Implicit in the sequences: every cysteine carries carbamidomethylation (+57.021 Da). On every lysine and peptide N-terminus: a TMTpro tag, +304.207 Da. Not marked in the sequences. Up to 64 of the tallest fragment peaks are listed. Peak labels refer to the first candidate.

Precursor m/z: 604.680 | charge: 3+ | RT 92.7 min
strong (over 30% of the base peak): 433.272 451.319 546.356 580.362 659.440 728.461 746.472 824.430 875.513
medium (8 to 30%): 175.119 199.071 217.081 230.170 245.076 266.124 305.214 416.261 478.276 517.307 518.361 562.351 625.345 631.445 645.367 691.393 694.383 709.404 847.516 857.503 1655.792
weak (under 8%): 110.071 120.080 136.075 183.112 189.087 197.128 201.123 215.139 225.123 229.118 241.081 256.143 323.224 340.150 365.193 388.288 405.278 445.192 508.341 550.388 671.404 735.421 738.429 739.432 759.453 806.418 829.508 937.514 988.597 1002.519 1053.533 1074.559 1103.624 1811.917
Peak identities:
y1 451.32
y2 580.36
y3 709.40
y4 824.43
y5 937.51
b1 433.27
b2 546.36
b3 659.44
b4 746.47
b5 875.51
b6 988.60
b7 1103.62
y2-H2O 562.35
y3-H2O 691.39
y4-H2O 806.42
b4-H2O 728.46
b5-H2O 857.50
a1 405.28
a2 518.36
a3 631.45
a5 847.52
int. LS-H2O 183.11
int. SE-CO 189.09
int. SE-H2O 199.07
int. LS 201.12
int. SE 217.08
int. LD 229.12
int. DE 245.08
int. SELD 445.19
tag ion 305.21
Possible peptides:
  QLLSELDEEK	very high, 99%
Formula: C67[13C]14H136N14[15N]4O27; Calculated monoisotopic mass: 1811.0173 Da; Share of listed intensity explained: 72%; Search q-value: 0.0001; Protein match: SH3 domain-containing kinase-binding protein 1 (Sh3kbp1, Q8R550); Location: 680-689; Species: Mus musculus; Residues whose order the peaks leave open: none

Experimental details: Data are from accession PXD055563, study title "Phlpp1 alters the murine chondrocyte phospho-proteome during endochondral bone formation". The sample material stems from Mus musculus. Conditions of this sample: material: chondrocytes; extract: total protein (unenriched); fraction: 10. Protein digestion was performed with trypsin. Instrument = Orbitrap Fusion Lumos.